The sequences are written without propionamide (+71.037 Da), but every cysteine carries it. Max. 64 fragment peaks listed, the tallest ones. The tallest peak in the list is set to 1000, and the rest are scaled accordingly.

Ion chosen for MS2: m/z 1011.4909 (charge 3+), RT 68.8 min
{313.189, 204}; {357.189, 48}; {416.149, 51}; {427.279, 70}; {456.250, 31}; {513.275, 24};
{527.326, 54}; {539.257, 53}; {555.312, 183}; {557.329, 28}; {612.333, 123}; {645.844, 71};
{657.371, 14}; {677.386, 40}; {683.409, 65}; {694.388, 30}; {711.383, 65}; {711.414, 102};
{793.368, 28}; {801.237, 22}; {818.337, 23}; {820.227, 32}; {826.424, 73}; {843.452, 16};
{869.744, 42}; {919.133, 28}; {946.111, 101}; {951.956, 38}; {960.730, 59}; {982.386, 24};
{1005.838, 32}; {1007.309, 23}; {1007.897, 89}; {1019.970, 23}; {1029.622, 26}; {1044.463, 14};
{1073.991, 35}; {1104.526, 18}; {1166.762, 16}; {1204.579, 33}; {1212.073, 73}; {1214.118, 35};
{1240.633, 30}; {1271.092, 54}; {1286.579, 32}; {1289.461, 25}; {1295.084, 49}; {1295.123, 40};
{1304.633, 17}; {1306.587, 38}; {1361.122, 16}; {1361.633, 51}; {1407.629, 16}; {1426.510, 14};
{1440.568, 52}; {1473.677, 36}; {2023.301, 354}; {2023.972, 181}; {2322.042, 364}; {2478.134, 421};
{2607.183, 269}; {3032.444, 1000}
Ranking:
  VVNIEGVDSNM[Oxidation]CCGTHVSNLSDLQVIK - 60%
Neutral mass: 3031.451 Da
Peak labels: 2322.042 [y20], 2478.134 [y22], 2607.183 [y23], 313.189 [b3], 555.312 [b5], 612.333 [b6], 826.424 [b8], 1295.084 [y23-H2O^2], 3032.444 [p]

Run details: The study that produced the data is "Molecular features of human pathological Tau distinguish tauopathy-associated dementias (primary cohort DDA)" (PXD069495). Species: Homo sapiens. Recorded for this sample: material: cerebral cortex; clinical group: chronic traumatic encephalopathy; extract: sarkosyl-insoluble fraction. Digest: trypsin. The mass spectrometer used for acquisition was timsTOF Pro.